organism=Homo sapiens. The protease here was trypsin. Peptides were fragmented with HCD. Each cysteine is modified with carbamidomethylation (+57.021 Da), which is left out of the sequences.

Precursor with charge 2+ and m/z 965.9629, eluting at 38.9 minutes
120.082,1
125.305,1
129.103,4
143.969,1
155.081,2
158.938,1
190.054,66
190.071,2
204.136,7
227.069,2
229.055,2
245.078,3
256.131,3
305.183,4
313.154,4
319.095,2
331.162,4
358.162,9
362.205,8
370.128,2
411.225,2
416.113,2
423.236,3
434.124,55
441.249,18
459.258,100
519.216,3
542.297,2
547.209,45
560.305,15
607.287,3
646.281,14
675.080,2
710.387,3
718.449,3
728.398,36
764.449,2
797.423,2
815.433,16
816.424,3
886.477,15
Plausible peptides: {"[Acetyl]-M[Oxidation]EDLVQDGVASPATPGTGK": "99%"}
Modified residues: acetylation on the N-terminus and oxidation on M1 | Molecular formula: C80H131N21O32S | Error: +6.4 ppm | Cleavages seen: 13 of 18 | Protein: GRIP and coiled-coil domain-containing protein 2 (GCC2, Q8IWJ2) | Location: 1-19 | Precursor neutral mass: 1929.911 Da | Residues the ladder does not order: Q6-V9, P12-A13, G18-K19
Ion assignments: y(2) (204.14) | y(3) (305.18) | y(4) (362.21) | y(5) (459.26) | y(6) (560.31) | y(8) (728.40) | y(9) (815.43) | y(10) (886.48) | b(1) (190.05) | b(2) (319.10) | b(3) (434.12) | b(4) (547.21) | b(5) (646.28) | y(1)-H2O (129.10) | y(5)-H2O (441.25) | y(6)-H2O (542.30) | y(8)-H2O (710.39) | y(9)-H2O (797.42) | b(3)-CH4SO (370.13) | b(3)-H2O (416.11) | a(4) (519.22) | int. PG (155.08) | int. ED-H2O (227.07) | int. ED (245.08) | int. ASP (256.13) | int. PGTG (313.15) | int. EDL (358.16)